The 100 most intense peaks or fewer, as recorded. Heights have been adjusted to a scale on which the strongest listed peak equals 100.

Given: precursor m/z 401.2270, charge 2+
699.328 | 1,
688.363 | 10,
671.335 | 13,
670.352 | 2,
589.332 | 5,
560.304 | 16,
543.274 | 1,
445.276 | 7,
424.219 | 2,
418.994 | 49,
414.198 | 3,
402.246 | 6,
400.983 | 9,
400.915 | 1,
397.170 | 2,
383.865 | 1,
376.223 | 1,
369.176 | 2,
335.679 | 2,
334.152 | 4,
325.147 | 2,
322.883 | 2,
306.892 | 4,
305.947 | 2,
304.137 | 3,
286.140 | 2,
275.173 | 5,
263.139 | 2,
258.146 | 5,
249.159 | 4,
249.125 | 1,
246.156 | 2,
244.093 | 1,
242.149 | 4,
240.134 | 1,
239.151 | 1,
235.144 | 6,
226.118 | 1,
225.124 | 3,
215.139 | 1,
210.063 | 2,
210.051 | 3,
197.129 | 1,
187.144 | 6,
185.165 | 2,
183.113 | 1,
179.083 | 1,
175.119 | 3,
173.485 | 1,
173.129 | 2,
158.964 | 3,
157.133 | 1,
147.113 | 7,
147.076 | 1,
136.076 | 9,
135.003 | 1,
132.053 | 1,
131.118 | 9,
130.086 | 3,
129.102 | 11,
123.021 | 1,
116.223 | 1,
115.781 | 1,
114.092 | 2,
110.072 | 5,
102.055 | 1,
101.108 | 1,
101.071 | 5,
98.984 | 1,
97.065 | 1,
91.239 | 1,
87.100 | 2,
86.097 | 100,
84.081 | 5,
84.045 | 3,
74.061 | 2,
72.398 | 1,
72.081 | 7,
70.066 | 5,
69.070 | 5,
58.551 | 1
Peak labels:
ion	m/z
y1 +K	147.113
y2 +Q	275.173
y4 +GL	445.276
y5 +D	560.304
y6 +Q	688.363
b2 +IQ	242.149
b4 +DG	414.198
y1-H2O	129.102
y1-NH3	130.086
y2-NH3	258.146
y5-NH3	543.274
y6-H2O	670.352
y6-NH3	671.335
y6-H2O++	335.679
b2-NH3	225.124
b4-NH3	397.170
internal-QD	244.093
internal-DGL	286.140
Q-NH3 immonium	84.045
K-NH3 immonium	84.081
L/I immonium	86.097
Q immonium	101.071
K immonium	101.108
L/I immonium 13C	87.100
Interpretation: IQDGLQK [99%]
Molecular formula: C34H60N10O12
Theoretical neutral mass: 800.4392 Da
Error: +0.3 ppm
Matched intensity: 52%
Cleavages seen: 6 of 6
Protein match: Uncharacterized protein (NVIE_023940, A0A060HNA3)
Protein's organism: Nitrososphaera viennensis
Neutral mass: 800.439 Da

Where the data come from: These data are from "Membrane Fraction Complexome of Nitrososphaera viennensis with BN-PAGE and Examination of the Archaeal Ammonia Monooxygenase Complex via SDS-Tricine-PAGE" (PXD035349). The sample derives from Nitrososphaera viennensis EN76. The peptides come from proteins digested with trypsin. Instrument = Q Exactive HF. Fragment m/z values are singly charged equivalents where a charge could be assigned, and as recorded otherwise.